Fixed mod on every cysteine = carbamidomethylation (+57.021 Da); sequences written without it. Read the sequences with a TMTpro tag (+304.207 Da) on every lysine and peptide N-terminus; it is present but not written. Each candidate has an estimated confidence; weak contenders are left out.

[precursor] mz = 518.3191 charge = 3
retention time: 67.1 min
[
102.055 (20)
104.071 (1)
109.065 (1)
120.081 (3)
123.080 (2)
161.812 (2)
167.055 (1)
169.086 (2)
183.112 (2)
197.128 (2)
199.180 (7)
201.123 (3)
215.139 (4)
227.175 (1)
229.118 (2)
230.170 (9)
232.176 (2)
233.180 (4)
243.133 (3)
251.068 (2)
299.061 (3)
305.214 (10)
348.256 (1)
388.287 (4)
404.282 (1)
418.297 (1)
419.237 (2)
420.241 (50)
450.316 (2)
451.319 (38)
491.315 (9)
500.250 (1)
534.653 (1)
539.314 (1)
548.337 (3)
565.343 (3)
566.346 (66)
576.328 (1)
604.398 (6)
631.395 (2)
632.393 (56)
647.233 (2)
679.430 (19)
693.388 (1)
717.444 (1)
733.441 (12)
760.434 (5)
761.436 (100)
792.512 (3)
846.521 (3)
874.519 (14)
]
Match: DVLELLDK (near certain, 99%)
Modified residues: only the fixed ones | Precursor error: -0.9 ppm | Matched intensity: 87% | Bond coverage: 6 of 7 | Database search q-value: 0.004 | Organism: Homo sapiens | Observed mass: 1551.935 Da | Peptide ends: one end was not made by the enzyme | Order not shown by the fragments: V2-L3
Peak identities: 102.055 is imm(E) | 199.180 is LL-CO internal | 201.123 is LD-CO internal | 215.139 is LE-CO internal | 227.175 is LL internal | 229.118 is LD internal | 243.133 is LE internal | 305.214 is tag ion | 420.241 is b1+ | 451.319 is y1+ | 491.315 is a2+ | 548.337 is y2-H2O+ | 566.346 is y2+ | 604.398 is a3+ | 632.393 is b3+ | 679.430 is y3+ | 733.441 is a4+ | 761.436 is b4+ | 792.512 is y4+ | 846.521 is a5+ | 874.519 is b5+

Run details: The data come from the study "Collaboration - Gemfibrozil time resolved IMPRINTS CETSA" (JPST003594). The sample was prepared from Homo sapiens. Sample conditions: strain: PC3; fraction: 12. Cleaved with trypsin. Note that the data were acquired on Q Exactive with HCD fragmentation.